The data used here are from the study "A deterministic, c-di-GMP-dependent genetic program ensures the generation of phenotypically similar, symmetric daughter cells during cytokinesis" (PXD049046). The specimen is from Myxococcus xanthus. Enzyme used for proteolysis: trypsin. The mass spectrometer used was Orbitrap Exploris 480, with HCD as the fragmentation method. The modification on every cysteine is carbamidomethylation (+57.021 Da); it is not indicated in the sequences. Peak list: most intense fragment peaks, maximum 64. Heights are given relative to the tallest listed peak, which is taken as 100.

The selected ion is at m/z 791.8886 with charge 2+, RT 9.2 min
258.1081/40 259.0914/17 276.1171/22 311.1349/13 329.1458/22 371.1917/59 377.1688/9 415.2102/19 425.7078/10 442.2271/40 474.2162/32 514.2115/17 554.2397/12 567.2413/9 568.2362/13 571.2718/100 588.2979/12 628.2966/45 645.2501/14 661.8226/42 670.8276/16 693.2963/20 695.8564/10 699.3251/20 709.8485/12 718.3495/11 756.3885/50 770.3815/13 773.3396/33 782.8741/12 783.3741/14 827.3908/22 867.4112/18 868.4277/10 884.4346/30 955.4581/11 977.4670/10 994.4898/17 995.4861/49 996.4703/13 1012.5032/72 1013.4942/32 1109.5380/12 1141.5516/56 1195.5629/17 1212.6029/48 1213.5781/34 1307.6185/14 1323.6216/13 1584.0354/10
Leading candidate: LEQAEQQKGPPTQE
Match probability: 99%
Other candidates: none
Mass error: -0.5 ppm | Backbone bonds with an ion: 12 of 13 | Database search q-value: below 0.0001 | Protein: Transcriptional regulator (MXAN_5814, Q1D072) | Position in protein: 212-225 | Taxon: Myxococcus xanthus
Matched peaks: 276.1171 -> y(2) | 377.1688 -> y(3) | 474.2162 -> y(4) | 628.2966 -> y(6) | 756.3885 -> y(7) | 884.4346 -> y(8) | 1141.5516 -> y(10) | 1212.6029 -> y(11) | 670.8276 -> y(12)^2 | 371.1917 -> b(3) | 442.2271 -> b(4) | 571.2718 -> b(5) | 699.3251 -> b(6) | 827.3908 -> b(7) | 1012.5032 -> b(9) | 1109.5380 -> b(10) | 718.3495 -> b(13)^2 | 258.1081 -> y(2)-H2O | 259.0914 -> y(2)-NH3 | 867.4112 -> y(8)-NH3 | 1195.5629 -> y(11)-NH3 | 1323.6216 -> y(12)-NH3 | 661.8226 -> y(12)-H2O^2 | 554.2397 -> b(5)-NH3 | 994.4898 -> b(9)-H2O | 995.4861 -> b(9)-NH3 | 709.8485 -> b(13)-NH3^2 | 782.8741 -> precursor-H2O^2 | 783.3741 -> precursor-NH3^2 | 311.1349 -> int(EQA-H2O) | 329.1458 -> int(EQA)